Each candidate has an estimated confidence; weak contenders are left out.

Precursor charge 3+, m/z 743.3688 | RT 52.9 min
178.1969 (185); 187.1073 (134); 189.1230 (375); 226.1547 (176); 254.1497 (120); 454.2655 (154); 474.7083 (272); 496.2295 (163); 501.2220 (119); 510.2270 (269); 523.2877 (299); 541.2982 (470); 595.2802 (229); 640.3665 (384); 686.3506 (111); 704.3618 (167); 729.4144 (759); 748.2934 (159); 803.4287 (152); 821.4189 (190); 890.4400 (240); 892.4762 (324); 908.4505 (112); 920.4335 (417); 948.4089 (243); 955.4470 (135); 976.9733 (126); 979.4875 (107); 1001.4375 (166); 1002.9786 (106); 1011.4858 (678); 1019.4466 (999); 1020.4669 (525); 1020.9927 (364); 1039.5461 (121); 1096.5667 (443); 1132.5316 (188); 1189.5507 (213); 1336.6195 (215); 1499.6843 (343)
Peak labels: 187.1073 SV internal, 189.1230 y2+, 226.1547 PK internal, 254.1497 b3-H2O+, 454.2655 PKDI internal, 474.7083 b10++, 501.2220 b11-H2O++, 510.2270 b11++, 541.2982 PKDIS internal, 595.2802 b13++, 640.3665 PKDISV internal, 729.4144 y7+, 892.4762 y8+, 920.4335 b18++, 948.4089 b10+, 955.4470 b11-CH4SO+, 976.9733 b19++, 1001.4375 b11-H2O+, 1011.4858 b20-H2O++, 1019.4466 b11+, 1039.5461 y9+, 1096.5667 y10+, 1132.5316 b12+, 1189.5507 b13+, 1336.6195 b14+, 1499.6843 b15+
What it could be:
- ATVKM(+15.99)GGDDGALGFYPKDISVA 90%
Mods: oxidation on M5; Theoretical neutral mass: 2227.0831 Da; Error: +0.7 ppm; Bonds covered: 9 of 21; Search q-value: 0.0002; Precursor neutral mass: 2227.085 Da; Residues whose order the peaks leave open: A1-G10, P16-D18, V21-A22

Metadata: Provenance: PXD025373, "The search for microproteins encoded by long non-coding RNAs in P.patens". Taxonomy: Physcomitrium patens. Experimental condition: material: gametophore; extract: endogenous peptides. A protease was not used on the sample before the peptides were measured. Acquisition details: instrument Q Exactive HF, fragmentation HCD.